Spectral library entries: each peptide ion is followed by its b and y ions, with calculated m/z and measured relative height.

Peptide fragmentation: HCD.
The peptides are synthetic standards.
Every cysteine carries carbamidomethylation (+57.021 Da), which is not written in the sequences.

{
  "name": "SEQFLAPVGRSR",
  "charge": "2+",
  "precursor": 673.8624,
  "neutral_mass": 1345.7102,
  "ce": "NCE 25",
  "ions": [[175.12,120,"y1"],[217.08,50,"b2"],[262.15,70,"y2"],[336.20,40,"y6++"],[345.14,230,"b3"],[371.72,60,"y7++"],[428.26,50,"y8++"],[475.27,50,"y4"],[492.21,240,"b4"],[501.80,70,"y9++"],[565.83,999,"y10++"],[605.29,180,"b5"],[630.35,30,"y11++"],[671.39,509,"y6"],[676.33,160,"b6"],[742.43,200,"y7"],[855.52,90,"y8"],[1002.58,50,"y9"],[1085.57,30,"b10"],[1172.61,70,"b11"]]
}

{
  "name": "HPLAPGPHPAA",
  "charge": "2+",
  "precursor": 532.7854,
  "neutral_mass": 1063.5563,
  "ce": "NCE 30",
  "ions": [[235.12,599,"b2"],[258.14,999,"y3"],[395.20,160,"y4"],[404.22,280,"b8++"],[419.24,170,"b4"],[464.26,639,"y10++"],[488.26,330,"b10++"],[573.31,170,"b6"],[646.33,669,"y7"],[670.37,180,"b7"],[717.37,380,"y8"],[807.43,430,"b8"],[830.45,370,"y9"],[927.50,559,"y10"]]
}

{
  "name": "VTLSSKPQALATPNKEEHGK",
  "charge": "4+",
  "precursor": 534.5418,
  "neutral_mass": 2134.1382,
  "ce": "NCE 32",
  "ions": [[147.11,130,"y1"],[201.12,529,"b2"],[204.13,180,"y2"],[341.19,120,"y3"],[469.74,380,"y8++"],[470.24,330,"y4"],[507.27,80,"y14+++"],[520.26,70,"y9++"],[549.97,80,"y15+++"],[578.98,190,"y16+++"],[598.99,210,"b17+++"],[607.99,809,"y17+++"],[645.68,759,"y18+++"],[647.84,70,"y12++"],[679.36,430,"y19+++"],[711.87,90,"y13++"],[727.37,60,"y6"],[760.40,999,"y14++"],[824.44,120,"y15++"],[841.42,110,"y7"],[867.96,160,"y16++"],[911.48,400,"y17++"],[938.47,629,"y8"],[1039.52,130,"y9"],[1110.55,150,"y10"],[1223.64,90,"y11"]]
}

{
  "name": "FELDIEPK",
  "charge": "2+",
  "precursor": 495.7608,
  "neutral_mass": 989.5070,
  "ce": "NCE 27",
  "ions": [[147.11,20,"y1"],[244.17,400,"y2"],[277.12,579,"b2"],[357.71,20,"y6++"],[373.21,40,"y3"],[390.20,30,"b3"],[486.29,140,"y4"],[505.23,40,"b4"],[601.32,240,"y5"],[714.40,999,"y6"],[843.45,220,"y7"]]
}

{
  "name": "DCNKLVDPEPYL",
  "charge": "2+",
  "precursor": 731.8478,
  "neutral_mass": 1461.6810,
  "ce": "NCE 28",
  "ions": [[132.10,20,"y1"],[276.06,80,"b2"],[295.17,190,"y2"],[390.11,40,"b3"],[392.22,999,"y3"],[423.19,20,"b7++"],[471.72,30,"b8++"],[518.20,70,"b4"],[521.26,20,"y4"],[536.24,30,"b9++"],[584.77,40,"b10++"],[618.31,90,"y5"],[631.29,140,"b5"],[730.36,290,"b6"],[733.34,70,"y6"],[845.38,260,"b7"],[1071.48,420,"b9"],[1187.63,10,"y10"]]
}

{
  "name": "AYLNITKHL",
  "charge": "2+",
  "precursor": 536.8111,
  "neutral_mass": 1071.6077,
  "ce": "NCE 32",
  "ions": [[132.10,47,"y1"],[235.11,999,"b2"],[269.16,734,"y2"],[348.19,125,"b3"],[363.22,140,"y6++"],[397.26,172,"y3"],[419.76,328,"y7++"],[498.30,390,"y4"],[501.29,203,"y8++"],[575.32,31,"b5"],[611.39,312,"y5"],[725.43,780,"y6"],[838.51,593,"y7"],[1001.58,31,"y8"]]
}

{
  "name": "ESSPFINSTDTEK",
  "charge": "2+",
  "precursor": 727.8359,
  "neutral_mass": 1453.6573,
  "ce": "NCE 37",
  "ions": [[147.11,260,"y1"],[217.08,190,"b2"],[276.16,150,"y2"],[304.11,70,"b3"],[377.20,539,"y3"],[492.23,300,"y4"],[548.24,10,"b5"],[576.28,160,"y10++"],[593.28,290,"y5"],[663.31,20,"y12++"],[680.31,500,"y6"],[775.36,70,"b7"],[794.35,999,"y7"],[907.44,679,"y8"],[1054.51,360,"y9"],[1151.56,210,"y10"],[1238.59,30,"y11"]]
}

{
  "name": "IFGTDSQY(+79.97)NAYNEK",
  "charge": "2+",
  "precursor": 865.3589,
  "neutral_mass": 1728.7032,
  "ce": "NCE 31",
  "ions": [[147.11,290,"y1"],[261.16,629,"b2"],[276.16,310,"y2"],[318.18,440,"b3"],[390.20,829,"y3"],[534.26,110,"b5"],[553.26,669,"y4"],[598.73,120,"y9++"],[624.30,490,"y5"],[738.34,589,"y6"],[808.82,420,"y13++"],[981.37,929,"y7"],[1196.46,999,"y9"],[1311.49,659,"y10"],[1412.54,220,"y11"],[1469.56,799,"y12"]]
}

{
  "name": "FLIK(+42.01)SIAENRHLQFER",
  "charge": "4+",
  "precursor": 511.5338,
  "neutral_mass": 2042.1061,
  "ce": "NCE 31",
  "ions": [[175.12,50,"y1"],[261.16,140,"b2"],[367.20,10,"y8+++"],[433.89,10,"y10+++"],[451.23,30,"y3"],[471.58,10,"y11+++"],[493.27,10,"y7++"],[500.60,60,"y12+++"],[550.29,90,"y8++"],[557.30,290,"y13+++"],[579.29,40,"y4"],[594.99,220,"y14+++"],[614.81,100,"y9++"],[632.69,70,"y15+++"],[650.33,360,"y10++"],[676.38,30,"b11++"],[692.37,30,"y5"],[706.87,160,"y11++"],[750.39,999,"y12++"],[829.43,30,"y6"],[835.44,420,"y13++"]]
}

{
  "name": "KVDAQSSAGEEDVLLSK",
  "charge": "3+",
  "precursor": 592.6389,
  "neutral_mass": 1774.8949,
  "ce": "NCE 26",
  "ions": [[147.11,80,"y1"],[228.17,10,"b2"],[234.14,470,"y2"],[271.65,180,"b5++"],[315.17,40,"b6++"],[343.20,60,"b3"],[347.23,370,"y3"],[358.68,40,"b7++"],[394.20,40,"b8++"],[402.23,50,"y7++"],[414.23,50,"b4"],[422.71,50,"b9++"],[460.31,360,"y4"],[466.75,10,"y8++"],[487.23,70,"b10++"],[495.26,50,"y9++"],[530.78,70,"y10++"],[542.29,250,"b5"],[551.75,20,"b11++"],[559.38,210,"y5"],[574.30,10,"y11++"],[609.27,120,"b12++"],[617.81,10,"y12++"],[629.33,170,"b6"],[658.80,70,"b13++"],[674.41,619,"y6"],[715.34,10,"b14++"],[716.36,400,"b7"],[717.36,110,"y14++"],[787.39,430,"b8"],[803.45,859,"y7"],[844.42,280,"b9"],[932.49,240,"y8"],[973.46,180,"b10"],[989.51,999,"y9"],[1060.55,270,"y10"],[1147.58,40,"y11"],[1217.53,70,"b12"],[1234.62,20,"y12"],[1316.60,40,"b13"]]
}

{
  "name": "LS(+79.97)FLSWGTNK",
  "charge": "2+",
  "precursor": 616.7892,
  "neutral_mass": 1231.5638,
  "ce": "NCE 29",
  "ions": [[147.11,150,"y1"],[261.16,130,"y2"],[281.09,150,"b2"],[362.20,80,"y3"],[419.22,450,"y4"],[605.30,360,"y5"],[692.34,999,"y6"],[805.42,470,"y7"],[952.49,240,"y8"],[1119.49,80,"y9"]]
}

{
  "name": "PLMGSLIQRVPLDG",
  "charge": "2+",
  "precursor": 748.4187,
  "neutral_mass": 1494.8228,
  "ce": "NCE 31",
  "ions": [[191.07,40,"y2"],[211.14,999,"b2"],[304.15,30,"y3"],[342.18,140,"b3"],[399.21,90,"b4"],[401.20,529,"y4"],[486.24,100,"b5"],[498.79,120,"b9++"],[500.27,80,"y5"],[548.32,170,"b10++"],[596.85,60,"b11++"],[599.32,90,"b6"],[653.39,50,"b12++"],[656.37,160,"y6"],[710.90,60,"b13++"],[712.41,50,"b7"],[784.43,310,"y7"],[840.46,30,"b8"],[897.52,330,"y8"],[996.57,120,"b9"],[1010.60,180,"y9"],[1095.63,390,"b10"],[1097.63,120,"y10"],[1154.65,549,"y11"],[1285.69,639,"y12"],[1398.78,120,"y13"]]
}